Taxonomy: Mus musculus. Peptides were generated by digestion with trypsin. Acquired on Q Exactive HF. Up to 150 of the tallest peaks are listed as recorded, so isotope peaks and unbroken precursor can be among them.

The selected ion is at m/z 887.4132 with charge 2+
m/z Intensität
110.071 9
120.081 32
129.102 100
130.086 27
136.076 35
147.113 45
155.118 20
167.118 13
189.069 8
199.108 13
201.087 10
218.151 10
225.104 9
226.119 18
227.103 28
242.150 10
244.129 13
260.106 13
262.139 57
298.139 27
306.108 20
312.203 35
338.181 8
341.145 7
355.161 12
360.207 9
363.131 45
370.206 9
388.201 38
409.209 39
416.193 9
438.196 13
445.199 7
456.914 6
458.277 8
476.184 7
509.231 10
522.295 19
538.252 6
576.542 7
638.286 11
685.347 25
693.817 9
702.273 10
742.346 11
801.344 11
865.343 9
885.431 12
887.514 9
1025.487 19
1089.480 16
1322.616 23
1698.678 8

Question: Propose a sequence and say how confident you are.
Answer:
1. KMGAPEAGM(+15.99)AEYLFDK: 0.99

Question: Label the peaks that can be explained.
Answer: 120.081 = Imm-F; 129.102 = y1-H2O; 130.086 = y1-NH3; 136.076 = Imm-Y; 147.113 = y1; 226.119 = GAP internal; 244.129 = y2-H2O; 260.106 = MGA internal; 262.139 = y2; 298.139 = APE internal; 355.161 = GAPE internal; 360.207 = a4; 388.201 = b4; 409.209 = y3; 445.199 = b9++; 522.295 = y4; 685.347 = b7; 693.817 = y12++; 742.346 = b8; 885.431 = y7; 1025.487 = y9-CH4SO; 1089.480 = b11